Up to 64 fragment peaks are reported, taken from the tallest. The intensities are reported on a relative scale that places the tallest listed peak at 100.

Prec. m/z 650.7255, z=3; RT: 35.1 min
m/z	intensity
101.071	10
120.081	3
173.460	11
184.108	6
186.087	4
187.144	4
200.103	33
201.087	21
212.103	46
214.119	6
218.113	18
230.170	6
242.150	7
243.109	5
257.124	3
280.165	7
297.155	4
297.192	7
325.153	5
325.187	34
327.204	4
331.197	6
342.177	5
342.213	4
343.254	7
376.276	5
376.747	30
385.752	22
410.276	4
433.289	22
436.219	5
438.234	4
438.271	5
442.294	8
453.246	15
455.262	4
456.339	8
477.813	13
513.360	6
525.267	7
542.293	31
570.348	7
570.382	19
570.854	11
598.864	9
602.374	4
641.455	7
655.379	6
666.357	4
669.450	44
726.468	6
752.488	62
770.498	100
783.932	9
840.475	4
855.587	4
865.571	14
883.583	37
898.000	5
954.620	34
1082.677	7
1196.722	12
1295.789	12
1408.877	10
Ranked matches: {"[TMT6plex]-LLGGVTIAQGGVLPNIQA": "99%"}
Modified residues: a TMT 6/10/11-plex tag on the N-terminus
Share of listed intensity explained: 75%
Bonds covered: 14 of 17
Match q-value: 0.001
Observed mass: 1949.155 Da
Termini: one end was not made by the enzyme
Residues the ladder does not order: P14-N15, Q17-A18
Assigned peaks: 218.113 (y2); 331.197 (y3); 542.293 (y5); 655.379 (y6); 343.254 (b1); 456.339 (b2); 513.360 (b3); 570.382 (b4); 669.450 (b5); 770.498 (b6); 883.583 (b7); 954.620 (b8); 1082.677 (b9); 1196.722 (b11); 1295.789 (b12); 1408.877 (b13); 200.103 (y2-H2O); 201.087 (y2-NH3); 525.267 (y5-NH3); 752.488 (b6-H2O); 865.571 (b7-H2O); 641.455 (a5); 855.587 (a7); 184.108 (int PN-CO); 186.087 (int QG); 212.103 (int PN); 214.119 (int GGV); 242.150 (int IQ); 243.109 (int QGG); 257.124 (int AQG); 325.187 (int LPN); 327.204 (int LGGV); 342.177 (int QGGV); 438.271 (int LPNI); 453.246 (int PNIQ); 101.071 (immonium Q); 230.170 (tag ion)

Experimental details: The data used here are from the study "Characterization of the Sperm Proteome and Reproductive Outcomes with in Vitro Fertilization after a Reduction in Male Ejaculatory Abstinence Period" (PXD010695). The sample is from Homo sapiens. Recorded for this sample: material: sperm from semen; clinical group: normal. The sample was digested using trypsin. Fragmentation was carried out by HCD, with Orbitrap Fusion as the instrument.